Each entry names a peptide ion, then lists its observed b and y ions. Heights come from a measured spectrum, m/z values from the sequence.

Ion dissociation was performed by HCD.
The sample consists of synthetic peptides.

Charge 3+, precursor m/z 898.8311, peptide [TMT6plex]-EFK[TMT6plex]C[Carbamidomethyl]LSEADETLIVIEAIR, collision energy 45
175.119; 100.0 <y1>
288.203; 10.0 <y2>
359.213; 38.0 <b1>
359.240; 28.0 <y3>
432.273; 14.0 <b3++>
488.283; 14.0 <y4>
506.281; 27.0 <b2>
512.289; 27.0 <b4++>
568.831; 21.0 <b5++>
601.367; 20.0 <y5>
612.347; 24.0 <b6++>
676.868; 41.0 <b7++>
700.435; 28.0 <y6>
712.386; 18.0 <b8++>
769.900; 97.0 <b9++>
813.519; 16.0 <y7>
834.421; 51.0 <b10++>
884.945; 35.0 <b11++>
926.603; 16.0 <y8>
941.487; 7.0 <b12++>
1023.570; 9.0 <b4>
1027.651; 16.0 <y9>
1156.694; 37.0 <y10>
1342.758; 10.0 <y12>

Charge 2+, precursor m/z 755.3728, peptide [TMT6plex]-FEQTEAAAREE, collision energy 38
148.060; 7.4 <y1>
277.103; 7.4 <y2>
377.239; 77.8 <b1>
433.204; 29.6 <y3>
504.241; 14.8 <y4>
506.281; 81.5 <b2>
575.278; 18.5 <y5>
617.325; 59.3 <b9++>
634.340; 62.9 <b3>
646.315; 100.0 <y6>
681.846; 29.6 <b10++>
735.387; 33.3 <b4>
775.358; 33.3 <y7>
864.430; 96.3 <b5>
876.406; 40.7 <y8>
935.467; 77.8 <b6>
1004.464; 48.1 <y9>
1006.504; 62.9 <b7>
1077.541; 22.2 <b8>
1133.507; 59.3 <y10>

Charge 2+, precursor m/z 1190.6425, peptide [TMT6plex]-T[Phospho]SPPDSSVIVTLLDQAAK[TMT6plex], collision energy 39
376.276; 89.0 <y1>
411.184; 55.0 <b1>
447.313; 66.0 <y2>
498.216; 27.0 <b2>
518.350; 37.0 <y3>
646.409; 100.0 <y4>
761.435; 46.0 <y5>
807.349; 19.0 <b5>
874.520; 34.0 <y6>
942.038; 19.0 <y16++>
987.604; 21.0 <y7>
1088.651; 43.0 <y8>
1187.720; 38.0 <y9>
1300.804; 18.0 <y10>
1573.936; 14.0 <y13>
1883.069; 10.0 <y16>

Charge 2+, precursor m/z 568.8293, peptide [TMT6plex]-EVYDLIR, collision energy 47
175.119; 84.0 <y1>
288.203; 9.0 <y2>
359.213; 51.0 <b1>
401.287; 56.0 <y3>
458.281; 39.0 <b2>
516.314; 5.0 <y4>
621.345; 17.0 <b3>
679.377; 4.0 <y5>
736.371; 100.0 <b4>
778.446; 8.0 <y6>
849.456; 6.0 <b5>

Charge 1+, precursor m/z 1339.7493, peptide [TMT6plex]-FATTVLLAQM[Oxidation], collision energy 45
166.053; 4.0 <y1>
377.239; 100.0 <b1>
448.276; 76.0 <b2>
549.323; 80.0 <b3>
650.371; 65.0 <b4>
749.440; 19.0 <b5>
862.524; 6.0 <b6>

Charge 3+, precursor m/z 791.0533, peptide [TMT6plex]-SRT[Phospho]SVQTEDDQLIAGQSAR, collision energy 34
175.119; 27.0 <y1>
237.155; 4.0 <b2++>
246.156; 10.0 <y2>
317.202; 7.0 <b1>
327.662; 33.0 <b3++>
333.188; 6.0 <y3>
371.178; 6.0 <b4++>
420.713; 8.0 <b5++>
461.247; 4.0 <y4>
484.742; 29.0 <b6++>
518.268; 44.0 <y5>
589.305; 100.0 <y6>
599.787; 13.0 <b8++>
657.300; 26.0 <b9++>
702.389; 79.0 <y7>
714.814; 42.0 <b10++>
778.843; 44.0 <b11++>
815.473; 41.0 <y8>
835.385; 15.0 <b12++>
840.418; 5.0 <b5>
943.532; 39.0 <y9>
968.476; 4.0 <b6>
1058.559; 27.0 <y10>
1173.586; 15.0 <y11>
1302.628; 7.0 <y12>
1313.594; 3.0 <b9>
1403.676; 11.0 <y13>
1531.735; 4.0 <y14>
1717.835; 4.0 <y16>

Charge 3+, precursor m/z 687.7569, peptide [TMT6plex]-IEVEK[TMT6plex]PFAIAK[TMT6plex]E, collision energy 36
343.254; 37.0 <b1>
472.297; 45.0 <b2>
505.318; 24.0 <y2>
529.337; 100.0 <b5++>
571.365; 18.0 <b3>
576.355; 52.0 <y3>
577.863; 11.0 <b6++>
651.397; 52.0 <b7++>
681.431; 60.0 <y8++>
686.916; 89.0 <b8++>
689.440; 30.0 <y4>
700.408; 41.0 <b4>
743.458; 42.0 <b9++>
745.953; 20.0 <y9++>
760.477; 31.0 <y5>
778.976; 22.0 <b10++>
795.487; 38.0 <y10++>
860.008; 56.0 <y11++>
907.545; 14.0 <y6>
1004.598; 98.0 <y7>
1057.666; 4.0 <b5>
1372.824; 3.0 <b8>
1485.908; 4.0 <b9>

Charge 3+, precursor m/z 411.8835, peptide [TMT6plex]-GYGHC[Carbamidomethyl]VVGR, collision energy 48
175.119; 54.0 <y1>
232.140; 22.0 <y2>
287.192; 82.0 <b1>
322.671; 4.0 <b4++>
331.209; 27.0 <y3>
430.277; 23.0 <y4>
450.255; 87.0 <b2>
507.276; 100.0 <b3>
590.308; 21.0 <y5>
644.335; 5.0 <b4>

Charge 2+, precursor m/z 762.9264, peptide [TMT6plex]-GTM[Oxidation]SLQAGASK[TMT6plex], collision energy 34
287.192; 33.3 <b1>
376.276; 83.3 <y1>
388.239; 50.0 <b2>
463.308; 83.3 <y2>
534.345; 33.3 <y3>
535.275; 16.7 <b3>
591.366; 100.0 <y4>
622.307; 16.7 <b4>
662.403; 100.0 <y5>
735.391; 33.3 <b5>
790.462; 50.0 <y6>
863.449; 16.7 <b6>
903.546; 16.7 <y7>
990.578; 16.7 <y8>

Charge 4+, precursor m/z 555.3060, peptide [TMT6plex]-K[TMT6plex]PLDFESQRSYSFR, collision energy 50
175.119; 62.0 <y1>
294.218; 22.0 <b1++>
322.187; 9.0 <y2>
342.744; 3.0 <b2++>
399.286; 9.0 <b3++>
409.219; 15.0 <y3>
456.800; 100.0 <b4++>
472.241; 2.0 <y7++>
515.757; 7.0 <y8++>
520.636; 1.0 <b9+++>
530.334; 6.0 <b5++>
572.283; 13.0 <y4>
587.428; 10.0 <b1>
594.855; 8.0 <b6++>
638.371; 2.0 <b7++>
653.812; 10.0 <y10++>
659.315; 28.0 <y5>
711.326; 2.0 <y11++>
816.394; 3.0 <y13++>
912.592; 4.0 <b4>

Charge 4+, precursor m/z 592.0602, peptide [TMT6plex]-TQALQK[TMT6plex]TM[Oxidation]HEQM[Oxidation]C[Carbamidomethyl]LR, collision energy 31
175.119; 33.3 <y1>
448.234; 16.7 <y3>
495.218; 33.3 <y7++>
505.290; 50.0 <b9+++>
530.314; 83.3 <b3>
548.304; 100.0 <b10+++>
590.991; 33.3 <b11+++>
595.269; 16.7 <y4>
615.385; 66.7 <b7++>
643.398; 33.3 <b4>
688.902; 83.3 <b8++>
723.328; 66.7 <y5>
757.432; 33.3 <b9++>
852.370; 50.0 <y6>
989.429; 33.3 <y7>

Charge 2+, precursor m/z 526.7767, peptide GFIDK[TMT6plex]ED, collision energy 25
134.045; 8.0 <y1>
205.097; 31.0 <b2>
263.087; 14.0 <y2>
318.181; 17.0 <b3>
368.190; 7.0 <y4++>
395.737; 10.0 <b5++>
424.732; 66.0 <y5++>
433.208; 7.0 <b4>
460.258; 14.0 <b6++>
620.345; 25.0 <y3>
735.372; 100.0 <y4>
790.466; 25.0 <b5>
848.456; 38.0 <y5>

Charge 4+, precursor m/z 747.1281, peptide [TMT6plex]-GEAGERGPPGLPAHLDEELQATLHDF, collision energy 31
281.113; 2.0 <y2>
415.222; 6.0 <b6++>
416.234; 8.0 <b2>
418.172; 36.0 <y3>
443.733; 2.0 <b7++>
487.271; 8.0 <b3>
492.259; 2.0 <b8++>
519.277; 28.0 <b14+++>
531.256; 8.0 <y4>
544.293; 15.0 <b4>
556.972; 11.0 <b15+++>
569.296; 8.0 <b10++>
579.281; 3.0 <y15+++>
595.314; 37.0 <b16+++>
625.838; 44.0 <b11++>
632.304; 14.0 <y5>
638.329; 24.0 <b17+++>
673.335; 30.0 <b5>
681.343; 52.0 <b18+++>
703.341; 14.0 <y6>
709.883; 100.0 <b13++>
719.038; 20.0 <b19+++>
761.724; 25.0 <b20+++>
778.413; 20.0 <b14++>
784.373; 4.0 <y13++>
785.403; 13.0 <b21+++>
819.085; 6.0 <b22+++>
831.400; 8.0 <y7>
834.955; 2.0 <b15++>
868.418; 2.0 <y15++>
892.468; 6.0 <b16++>
944.484; 31.0 <y8>
983.511; 4.0 <b8>
1021.511; 4.0 <b18++>
1073.526; 4.0 <y9>
1078.053; 3.0 <b19++>
1079.034; 5.0 <y20++>
1080.564; 41.0 <b9>
1202.569; 6.0 <y10>
1317.596; 13.0 <y11>
1430.680; 7.0 <y12>

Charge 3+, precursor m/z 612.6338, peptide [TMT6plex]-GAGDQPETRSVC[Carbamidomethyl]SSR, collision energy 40
175.119; 28.0 <y1>
262.151; 4.0 <y2>
287.192; 5.0 <b1>
349.183; 6.0 <y3>
358.229; 9.0 <b2>
415.250; 12.0 <b3>
476.735; 37.0 <y8++>
509.214; 13.0 <y4>
530.277; 100.0 <b4>
541.256; 1.0 <y9++>
571.294; 4.0 <b9++>
589.783; 10.0 <y10++>
608.282; 11.0 <y5>
614.810; 5.0 <b10++>
653.812; 56.0 <y11++>
658.336; 43.0 <b5>
664.344; 4.0 <b11++>
695.314; 26.0 <y6>
744.359; 5.0 <b12++>
787.875; 3.0 <b13++>
831.391; 11.0 <b14++>
884.431; 9.0 <b7>
985.479; 2.0 <b8>